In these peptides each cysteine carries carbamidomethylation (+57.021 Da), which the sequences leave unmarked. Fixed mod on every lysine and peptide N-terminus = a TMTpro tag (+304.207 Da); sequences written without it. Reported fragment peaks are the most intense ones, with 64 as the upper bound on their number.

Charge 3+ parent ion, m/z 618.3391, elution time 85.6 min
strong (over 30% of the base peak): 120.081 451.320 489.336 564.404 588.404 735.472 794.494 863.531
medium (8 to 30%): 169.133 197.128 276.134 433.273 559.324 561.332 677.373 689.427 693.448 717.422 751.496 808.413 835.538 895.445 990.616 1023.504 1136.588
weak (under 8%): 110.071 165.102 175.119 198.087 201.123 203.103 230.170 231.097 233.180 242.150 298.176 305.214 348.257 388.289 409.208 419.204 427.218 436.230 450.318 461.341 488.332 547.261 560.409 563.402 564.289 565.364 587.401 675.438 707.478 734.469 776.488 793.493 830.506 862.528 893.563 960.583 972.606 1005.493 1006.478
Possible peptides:
1. QQGVLQSMLQNFR (near certain)
PTMs: only the fixed ones; Formula: C74[13C]7H134N22[15N]2O23S; Calculated mass: 1851.9950 Da; Share of listed intensity explained: 28%; Cleavages seen: 10 of 12; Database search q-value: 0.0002; Protein: GPRIN family member 3 (Gprin3, A0ABK0LZG4); Position in protein: 785-797; Residues the ladder does not order: G3-V4, N11-F12
Annotation: 120.081 -> F immonium, 717.422 -> b4, 895.445 -> y7, 1023.504 -> y8, 677.373 -> y5, 1136.588 -> y9, 561.332 -> b2, 808.413 -> y6, 689.427 -> a4, 433.273 -> b1, 830.506 -> b5, 564.289 -> y4, 305.214 -> whole tag, 1006.478 -> y8-NH3, 1005.493 -> y8-H2O, 175.119 -> y1, 436.230 -> y3, 547.261 -> y4-NH3, 419.204 -> y3-NH3
Probable co-eluting peptide: ALVFQPVTELK (3+, m/z 618.38): 451.320 -> y1, 489.336 -> b2, 564.404 -> y2, 588.404 -> b3, 693.448 -> y3, 735.472 -> b4, 794.494 -> y4, 863.531 -> b5, 893.563 -> y5, 960.583 -> b6, 990.616 -> y6

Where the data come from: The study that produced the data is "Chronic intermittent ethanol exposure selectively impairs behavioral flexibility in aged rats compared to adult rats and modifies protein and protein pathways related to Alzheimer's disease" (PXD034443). Sample origin: Rattus norvegicus. Enzyme: trypsin. Mass spectrometer: Q Exactive HF.